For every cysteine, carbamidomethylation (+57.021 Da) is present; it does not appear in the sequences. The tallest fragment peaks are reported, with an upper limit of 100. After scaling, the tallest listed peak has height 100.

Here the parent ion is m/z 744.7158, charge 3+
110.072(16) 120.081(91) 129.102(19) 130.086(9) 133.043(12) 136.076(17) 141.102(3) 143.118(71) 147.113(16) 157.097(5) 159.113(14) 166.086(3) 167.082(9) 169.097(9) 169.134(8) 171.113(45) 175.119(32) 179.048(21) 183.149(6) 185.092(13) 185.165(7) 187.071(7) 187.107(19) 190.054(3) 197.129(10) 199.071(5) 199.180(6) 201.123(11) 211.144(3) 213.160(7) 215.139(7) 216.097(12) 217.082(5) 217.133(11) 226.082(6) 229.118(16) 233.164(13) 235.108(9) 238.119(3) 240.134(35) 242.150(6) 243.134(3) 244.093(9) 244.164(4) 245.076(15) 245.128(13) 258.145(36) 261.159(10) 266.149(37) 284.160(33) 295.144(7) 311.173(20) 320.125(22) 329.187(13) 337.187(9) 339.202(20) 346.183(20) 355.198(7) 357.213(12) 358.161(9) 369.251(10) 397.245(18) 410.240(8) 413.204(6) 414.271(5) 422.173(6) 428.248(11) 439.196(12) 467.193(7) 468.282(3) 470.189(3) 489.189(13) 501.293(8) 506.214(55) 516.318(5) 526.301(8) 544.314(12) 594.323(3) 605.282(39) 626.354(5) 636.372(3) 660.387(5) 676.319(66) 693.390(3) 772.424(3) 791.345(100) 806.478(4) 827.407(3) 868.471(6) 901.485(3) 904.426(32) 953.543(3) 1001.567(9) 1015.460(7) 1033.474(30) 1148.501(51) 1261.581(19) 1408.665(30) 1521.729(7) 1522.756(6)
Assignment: AVSVAPSVLFIDEIDAVCGNR (confidence 0.99)
PTMs: only the fixed ones
Formula: C97H158N26O32S
Monoisotopic mass: 2231.1256 Da
Share of listed intensity explained: 72%
Taxon: Spodoptera frugiperda
Precursor neutral mass: 2231.126 Da
Peaks accounted for:
791.35 → y7
120.08 → F immonium
143.12 → a2
676.32 → y6
506.21 → y4
1148.50 → y10
171.11 → b2
605.28 → y5
266.15 → int(PSV-H2O)
258.15 → b3
240.13 → b3-H2O
284.16 → int(PSV)
904.43 → y8
175.12 → y1
1033.47 → y9
339.20 → b4-H2O
346.18 → y3
187.11 → int(VS)
1261.58 → y11
397.25 → int(PSVL)
229.12 → int(ID)
245.08 → int(DE)
159.11 → int(VS-CO)
233.16 → int(LF-CO)
489.19 → y4-NH3
185.09 → int(PS)
544.31 → int(PSVLF)
357.21 → b4
133.04 → C(cam) immonium
428.25 → b5
201.12 → int(ID-CO)
261.16 → int(LF)
167.08 → int(PS-H2O)
169.10 → int(AP)
358.16 → int(IDE)
410.24 → b5-H2O
355.20 → int(SVAP)
1015.46 → y9-H2O
1521.73 → y13
187.07 → int(DA)
213.16 → int(VL)
185.17 → int(VL-CO)
215.14 → int(EI-CO)
217.08 → int(DE-CO)
157.10 → int(PS-CO)
806.48 → b9-H2O
243.13 → int(EI)
141.10 → int(AP-CO)
594.32 → b7-H2O
693.39 → b8-H2O
953.54 → b10-H2O

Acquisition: The study's record names Spodoptera frugiperda and Trichoplusia ni. Recorded for this sample: strain: Sf21; material: cells; extract: tryptic peptides, high pH reversed-phase prefractionated; method: MaxQuant Andromeda peak list, HCD FTMS. Peptides were generated by digestion with trypsin. The software merged each recognised isotope cluster into one peak at charge 1.